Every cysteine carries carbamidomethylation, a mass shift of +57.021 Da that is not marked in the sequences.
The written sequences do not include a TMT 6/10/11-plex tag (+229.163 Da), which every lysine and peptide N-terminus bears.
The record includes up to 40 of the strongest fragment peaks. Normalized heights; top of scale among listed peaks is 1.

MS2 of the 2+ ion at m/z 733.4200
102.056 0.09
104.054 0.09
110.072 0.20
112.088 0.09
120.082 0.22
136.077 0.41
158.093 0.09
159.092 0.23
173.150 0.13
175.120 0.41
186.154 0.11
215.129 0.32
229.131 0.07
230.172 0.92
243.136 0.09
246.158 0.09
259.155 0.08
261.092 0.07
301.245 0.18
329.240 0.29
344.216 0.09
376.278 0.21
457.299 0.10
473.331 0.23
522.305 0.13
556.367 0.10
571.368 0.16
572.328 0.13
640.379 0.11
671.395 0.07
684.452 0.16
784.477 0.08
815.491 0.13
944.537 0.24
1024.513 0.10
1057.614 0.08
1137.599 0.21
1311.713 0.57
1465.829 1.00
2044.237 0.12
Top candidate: VIEIMEIYAR
ID confidence: secure
Mods: only the fixed ones
Error: +2.8 ppm
Bonds covered: 9 of 9
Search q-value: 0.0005
Protein match: IclR family transcriptional regulator (H16_A2594, Q0K8J5)
Position in protein: 21-30
Species: Cupriavidus necator
Measured neutral mass: 1464.825 Da
Order taken from the database: none
Annotated peaks: 175.12 y1; 246.16 y2; 522.31 y4; 1024.51 y8; 1137.60 y9; 329.24 b1; 571.37 b3; 684.45 b4; 815.49 b5; 944.54 b6; 1057.61 b7; 158.09 y1-NH3; 229.13 y2-NH3; 301.25 a1; 1465.83 prec; 102.06 imm E; 104.05 imm M; 112.09 imm R-NH3; 136.08 imm Y; 230.17 cleaved tag

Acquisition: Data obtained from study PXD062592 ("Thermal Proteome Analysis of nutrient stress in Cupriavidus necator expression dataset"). Sample organism: Cupriavidus necator H16. The peptides result from digestion with trypsin. Note that the instrument was Q Exactive. Peaks come from MaxQuant's processed lists, in which most multiply charged fragments are given as 1+.